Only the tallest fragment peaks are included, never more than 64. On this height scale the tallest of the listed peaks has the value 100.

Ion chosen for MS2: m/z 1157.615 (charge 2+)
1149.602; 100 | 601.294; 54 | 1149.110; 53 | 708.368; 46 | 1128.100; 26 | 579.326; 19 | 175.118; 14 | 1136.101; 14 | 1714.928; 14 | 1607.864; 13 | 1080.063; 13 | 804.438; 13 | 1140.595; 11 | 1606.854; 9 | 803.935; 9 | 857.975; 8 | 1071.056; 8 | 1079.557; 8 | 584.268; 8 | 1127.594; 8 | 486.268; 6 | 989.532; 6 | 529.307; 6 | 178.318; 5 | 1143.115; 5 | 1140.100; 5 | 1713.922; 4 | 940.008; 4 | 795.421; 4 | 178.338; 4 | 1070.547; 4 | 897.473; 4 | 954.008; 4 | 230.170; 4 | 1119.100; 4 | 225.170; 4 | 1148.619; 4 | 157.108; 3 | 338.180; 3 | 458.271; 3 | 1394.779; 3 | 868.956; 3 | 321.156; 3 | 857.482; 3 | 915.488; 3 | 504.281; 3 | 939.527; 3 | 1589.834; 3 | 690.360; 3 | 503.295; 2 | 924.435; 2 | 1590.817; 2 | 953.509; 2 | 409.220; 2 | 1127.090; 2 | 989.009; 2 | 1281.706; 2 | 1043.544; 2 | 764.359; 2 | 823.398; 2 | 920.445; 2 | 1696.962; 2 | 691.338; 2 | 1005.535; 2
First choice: RLSEDYGVLK[+229.1629]TDEGIAYR
Probability correct: 99%
Modified residues: a TMT 6/10/11-plex tag on K10 | Chemical formula: C99[13C]4H165N26[15N]O33 | Backbone bonds with an ion: 13 of 17 | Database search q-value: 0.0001 | Protein: Peroxiredoxin-2 (PRDX2, P32119) | Protein positions: 110-127 | Measured neutral mass: 2313.215 Da | Stretches of unproven order: L2-E4, G7-V8, G14-I15
Peak labels:
| m/z | ion |
|---|---|
| 157.108 | y1-18 |
| 175.118 | y1 |
| 230.170 | whole tag |
| 321.156 | y2-17 |
| 338.180 | y2 |
| 409.220 | y3 |
| 458.271 | a4 |
| 486.268 | b4 |
| 579.326 | y5 |
| 584.268 | b5-17 |
| 601.294 | b5 |
| 690.360 | y6-18 |
| 691.338 | y6-17 |
| 708.368 | y6 |
| 764.359 | b6 |
| 795.421 | b12-17(2+) |
| 803.935 | b12(2+) |
| 804.438 | b12(2+) isotope |
| 823.398 | y7 |
| 857.482 | y13(2+) |
| 920.445 | b8 |
| 924.435 | y8 |
| 953.509 | b15(2+) |
| 954.008 | b15(2+) isotope |
| 989.009 | b16(2+) |
| 1070.547 | b17(2+) |
| 1071.056 | y17-17(2+) |
| 1079.557 | y17(2+) |
| 1080.063 | y17(2+) isotope |
| 1148.619 | p-18(2+) |
| 1149.110 | p-17(2+) |
| 1149.602 | p-17(2+) isotope |
| 1281.706 | y9 |
| 1394.779 | y10 |
| 1589.834 | b12-17 |
| 1606.854 | b12 |
| 1607.864 | b12 isotope |
| 1713.922 | y13 |

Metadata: This one is from Homo sapiens. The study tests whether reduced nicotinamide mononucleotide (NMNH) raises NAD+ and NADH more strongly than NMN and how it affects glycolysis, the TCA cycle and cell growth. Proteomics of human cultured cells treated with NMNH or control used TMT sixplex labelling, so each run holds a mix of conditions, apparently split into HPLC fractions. The sample: material: cultured cells. The digest was prepared with trypsin. Instrument = Orbitrap Fusion Lumos; fragmentation = HCD.